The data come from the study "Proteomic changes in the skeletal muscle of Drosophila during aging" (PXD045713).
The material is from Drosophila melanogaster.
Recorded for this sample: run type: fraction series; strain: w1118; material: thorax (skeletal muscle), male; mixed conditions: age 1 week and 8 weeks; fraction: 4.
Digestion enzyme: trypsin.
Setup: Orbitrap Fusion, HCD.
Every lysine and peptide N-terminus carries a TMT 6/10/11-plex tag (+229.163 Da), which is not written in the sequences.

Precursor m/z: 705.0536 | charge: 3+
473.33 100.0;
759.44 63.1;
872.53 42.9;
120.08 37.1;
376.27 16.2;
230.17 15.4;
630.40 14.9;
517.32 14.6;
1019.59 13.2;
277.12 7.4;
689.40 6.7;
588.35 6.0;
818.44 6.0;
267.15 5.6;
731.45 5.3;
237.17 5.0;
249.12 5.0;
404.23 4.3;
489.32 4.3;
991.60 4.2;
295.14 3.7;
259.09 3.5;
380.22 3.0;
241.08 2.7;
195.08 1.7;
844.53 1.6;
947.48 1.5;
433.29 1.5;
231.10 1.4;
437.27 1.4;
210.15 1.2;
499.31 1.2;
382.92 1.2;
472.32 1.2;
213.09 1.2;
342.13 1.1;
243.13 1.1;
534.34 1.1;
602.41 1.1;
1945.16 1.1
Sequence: SSLLELFFEETDPK
Match probability: 0.99
Alternative assignments: nothing close
Modified residues: only the fixed ones | Molecular formula: C92[13C]8H155N17[15N]2O30 | Monoisotopic mass: 2112.1396 Da | Bonds covered: 12 of 13 | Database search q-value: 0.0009 | Observed mass: 2112.139 Da
Assignments: imm. F (120.08) | int(DP) (213.09) | cleaved tag (230.17) | int(ET) (231.10) | y2^2 (237.17) | int(EE-H2O) (241.08) | int(LE) (243.13) | int(FE-CO) (249.12) | int(EE) (259.09) | int(FF-CO) (267.15) | int(FE) (277.12) | int(FF) (295.14) | y1 (376.27) | b2 (404.23) | y2 (473.33) | a3 (489.32) | b3-H2O (499.31) | b3 (517.32) | y3 (588.35) | a4 (602.41) | b4 (630.40) | y4 (689.40) | a5 (731.45) | b5 (759.44) | y5 (818.44) | a6 (844.53) | b6 (872.53) | y6 (947.48) | a7 (991.60) | b7 (1019.59)